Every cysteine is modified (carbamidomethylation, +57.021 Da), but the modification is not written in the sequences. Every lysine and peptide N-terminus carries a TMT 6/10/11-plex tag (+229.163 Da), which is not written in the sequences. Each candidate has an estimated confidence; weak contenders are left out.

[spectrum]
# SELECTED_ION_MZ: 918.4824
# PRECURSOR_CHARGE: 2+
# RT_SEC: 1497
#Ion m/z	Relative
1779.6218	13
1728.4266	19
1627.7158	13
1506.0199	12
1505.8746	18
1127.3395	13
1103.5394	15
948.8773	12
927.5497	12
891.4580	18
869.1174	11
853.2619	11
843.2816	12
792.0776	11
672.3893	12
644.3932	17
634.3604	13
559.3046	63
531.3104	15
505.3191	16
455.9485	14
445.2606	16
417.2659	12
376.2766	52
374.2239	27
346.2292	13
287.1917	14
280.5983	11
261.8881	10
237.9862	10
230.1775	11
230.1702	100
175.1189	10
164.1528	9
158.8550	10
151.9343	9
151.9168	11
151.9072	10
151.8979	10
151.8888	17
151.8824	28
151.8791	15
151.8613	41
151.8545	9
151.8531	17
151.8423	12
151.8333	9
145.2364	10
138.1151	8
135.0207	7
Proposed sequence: GSAGGLCSPSVEEK 99%
Mods: only the fixed ones
Theoretical neutral mass: 1834.9501 Da
Precursor error: +0.1 ppm
Explained intensity: 45%
Source protein: Bri3 binding protein (Bri3bp, Q5U3Z5)
Protein's organism: Rattus norvegicus
Residues whose order the peaks leave open: C7-S10
Interpreted peaks:
376.2766  y1
505.3191  y2
634.3604  y3
287.1917  b1
374.2239  b2
445.2606  b3
559.3046  b5
672.3893  b6
1103.5394  b10
346.2292  a2
417.2659  a3
531.3104  a5
644.3932  a6
230.1702  intact tag

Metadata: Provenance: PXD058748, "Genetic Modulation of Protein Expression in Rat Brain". The biological source of the sample is Rattus norvegicus. For digestion, trypsin was used. The measurements used Orbitrap Fusion as the mass spectrometer and HCD for fragmentation.